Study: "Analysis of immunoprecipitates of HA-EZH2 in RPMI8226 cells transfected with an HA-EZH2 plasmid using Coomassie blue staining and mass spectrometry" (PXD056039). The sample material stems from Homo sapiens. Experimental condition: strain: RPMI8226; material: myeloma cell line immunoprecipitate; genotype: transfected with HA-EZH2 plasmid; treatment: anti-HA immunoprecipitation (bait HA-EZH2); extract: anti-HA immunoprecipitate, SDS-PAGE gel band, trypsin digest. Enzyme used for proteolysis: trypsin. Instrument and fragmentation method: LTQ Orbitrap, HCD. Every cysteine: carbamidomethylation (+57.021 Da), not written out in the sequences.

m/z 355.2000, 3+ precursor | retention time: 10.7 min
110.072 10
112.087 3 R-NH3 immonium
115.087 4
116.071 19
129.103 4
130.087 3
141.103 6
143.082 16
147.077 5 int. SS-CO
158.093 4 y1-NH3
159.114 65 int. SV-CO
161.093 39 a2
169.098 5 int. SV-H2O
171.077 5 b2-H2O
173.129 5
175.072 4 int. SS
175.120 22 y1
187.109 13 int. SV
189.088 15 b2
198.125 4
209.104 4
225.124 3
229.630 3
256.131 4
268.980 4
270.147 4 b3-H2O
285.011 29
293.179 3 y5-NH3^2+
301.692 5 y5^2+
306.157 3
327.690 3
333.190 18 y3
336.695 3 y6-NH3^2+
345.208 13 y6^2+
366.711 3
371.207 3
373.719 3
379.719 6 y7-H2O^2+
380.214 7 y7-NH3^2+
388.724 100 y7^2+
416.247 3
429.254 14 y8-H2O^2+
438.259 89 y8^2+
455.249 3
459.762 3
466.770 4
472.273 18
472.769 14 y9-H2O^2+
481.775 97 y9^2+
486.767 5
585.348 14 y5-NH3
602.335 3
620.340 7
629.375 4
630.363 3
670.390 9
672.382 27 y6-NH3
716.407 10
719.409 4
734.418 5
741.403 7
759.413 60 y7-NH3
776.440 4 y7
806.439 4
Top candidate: TSVSSLRGTR
Est. probability: 0.99
Calculated monoisotopic mass: 1062.5782 Da; Matched intensity: 75%; Cleavages seen: 7 of 9; Organism: Homo sapiens; Order taken from the database: L6-R7, G8-T9